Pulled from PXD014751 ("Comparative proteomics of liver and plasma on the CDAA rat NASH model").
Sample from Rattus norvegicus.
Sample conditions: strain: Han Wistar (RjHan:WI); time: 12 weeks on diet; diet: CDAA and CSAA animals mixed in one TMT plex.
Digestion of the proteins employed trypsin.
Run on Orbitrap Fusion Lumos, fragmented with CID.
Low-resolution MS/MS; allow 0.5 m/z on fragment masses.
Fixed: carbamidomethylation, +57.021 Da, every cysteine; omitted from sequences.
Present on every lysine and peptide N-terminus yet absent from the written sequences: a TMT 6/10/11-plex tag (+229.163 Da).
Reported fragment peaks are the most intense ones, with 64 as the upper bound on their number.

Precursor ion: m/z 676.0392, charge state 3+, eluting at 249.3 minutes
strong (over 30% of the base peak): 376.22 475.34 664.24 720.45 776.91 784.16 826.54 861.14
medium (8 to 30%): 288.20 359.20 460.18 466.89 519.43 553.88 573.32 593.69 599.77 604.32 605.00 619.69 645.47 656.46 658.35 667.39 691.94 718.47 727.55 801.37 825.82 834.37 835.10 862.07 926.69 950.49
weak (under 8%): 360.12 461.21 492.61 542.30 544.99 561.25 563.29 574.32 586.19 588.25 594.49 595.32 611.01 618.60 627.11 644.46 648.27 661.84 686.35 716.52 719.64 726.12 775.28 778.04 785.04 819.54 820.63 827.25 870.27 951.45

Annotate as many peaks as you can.
  288.20 y2
  359.20 y3
  460.18 y4
  573.32 y5
  686.35 y6
  801.37 y7
  718.47 b4
  819.54 b5
  950.49 b6
  727.55 b11++
  784.16 b12++
  834.37 b13++
  926.69 b15++
  553.88 b8-H2O++
  861.14 b14-H2O++
  604.32 y11++ or b9-H2O++
  461.21 y4 iso1
  574.32 y5 iso1
  719.64 b4 iso1
  951.45 b6 iso1

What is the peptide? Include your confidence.
LDFLTMSSTDLLTALR
Assignment confidence: 99%

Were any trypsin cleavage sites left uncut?
It has none.

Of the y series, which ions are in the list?
y2, y3, y4, y5, y6 and y7.

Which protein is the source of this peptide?
UDP-glucuronosyltransferase (Ugt2b34l1, F1LTB8), residues 416 to 431.